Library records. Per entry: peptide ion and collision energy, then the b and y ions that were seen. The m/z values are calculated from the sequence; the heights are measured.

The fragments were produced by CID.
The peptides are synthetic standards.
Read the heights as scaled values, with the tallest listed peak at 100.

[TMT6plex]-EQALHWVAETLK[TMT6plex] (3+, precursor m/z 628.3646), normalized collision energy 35
359.213 2 b1
376.276 45 y1
404.729 65 b5++
487.271 3 b2
489.360 39 y2
497.769 73 b6++
538.321 5 y7++
547.303 100 b7++
558.308 4 b3
582.822 49 b8++
590.407 42 y3
606.851 9 y8++
647.343 48 b9++
671.393 25 b4
697.867 29 b10++
698.911 6 y10++
719.450 35 y4
754.409 14 b11++
762.940 2 y11++
790.487 72 y5
808.451 24 b5
889.556 27 y6
994.531 2 b6
1075.635 7 y7

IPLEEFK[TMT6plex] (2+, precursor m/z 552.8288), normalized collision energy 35
211.144 7 b2
324.228 3 b3
376.276 20 y1
447.760 2 y5++
453.271 8 b4
496.287 100 y6++
523.344 29 y2
582.313 8 b5
652.387 27 y3
729.382 4 b6
781.429 23 y4
894.513 15 y5
991.566 2 y6

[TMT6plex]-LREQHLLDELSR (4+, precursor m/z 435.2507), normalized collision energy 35
175.119 2 y1
188.121 1 y3++
262.151 17 y2
298.510 5 b5+++
310.156 2 y5++
314.703 3 b3++
336.205 28 b6+++
366.698 5 y6++
373.899 33 b7+++
375.235 21 y3
378.732 2 b4++
412.242 86 b8+++
413.882 2 y10+++
423.240 4 y7++
447.261 100 b5++
455.256 29 b9+++
492.951 7 b10+++
503.803 85 b6++
504.278 72 y4
521.961 1 b11+++
560.345 14 b7++
617.859 19 b8++
619.305 70 y5
620.320 20 y10++
682.380 22 b9++
732.389 7 y6